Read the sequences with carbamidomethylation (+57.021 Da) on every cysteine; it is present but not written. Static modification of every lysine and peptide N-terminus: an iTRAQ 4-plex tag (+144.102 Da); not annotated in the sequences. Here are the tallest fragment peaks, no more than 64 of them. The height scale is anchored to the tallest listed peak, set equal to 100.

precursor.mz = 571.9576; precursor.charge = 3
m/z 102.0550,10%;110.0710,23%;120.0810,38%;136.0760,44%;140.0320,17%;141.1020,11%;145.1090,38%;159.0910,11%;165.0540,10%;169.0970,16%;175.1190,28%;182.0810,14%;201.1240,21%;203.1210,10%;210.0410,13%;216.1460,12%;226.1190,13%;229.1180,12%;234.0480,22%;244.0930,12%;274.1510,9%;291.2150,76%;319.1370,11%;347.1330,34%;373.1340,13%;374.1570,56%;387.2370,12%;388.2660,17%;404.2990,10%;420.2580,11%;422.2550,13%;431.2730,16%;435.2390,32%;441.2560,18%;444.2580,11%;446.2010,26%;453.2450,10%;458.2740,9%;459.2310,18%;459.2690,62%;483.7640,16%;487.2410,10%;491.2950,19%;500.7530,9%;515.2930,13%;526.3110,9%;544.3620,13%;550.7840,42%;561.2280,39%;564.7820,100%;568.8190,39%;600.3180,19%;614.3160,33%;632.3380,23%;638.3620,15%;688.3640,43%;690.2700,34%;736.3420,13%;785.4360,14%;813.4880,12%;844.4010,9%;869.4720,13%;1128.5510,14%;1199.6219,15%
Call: EIVSDLIDSCM[+15.9949]K, 55%
Measured neutral mass: 1712.851 Da
Fragment matches:
291.22 y1
688.36 b5
145.11 tag ion
736.34 y5-CH4SO
387.24 b2
102.06 immonium E
274.15 b1

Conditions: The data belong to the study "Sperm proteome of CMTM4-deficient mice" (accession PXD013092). The sample was taken from Mus musculus. Experimental condition: material: sperm; itraq mix: Cmtm4 knockout and wild type. The protease used was trypsin. Instrument = Q Exactive.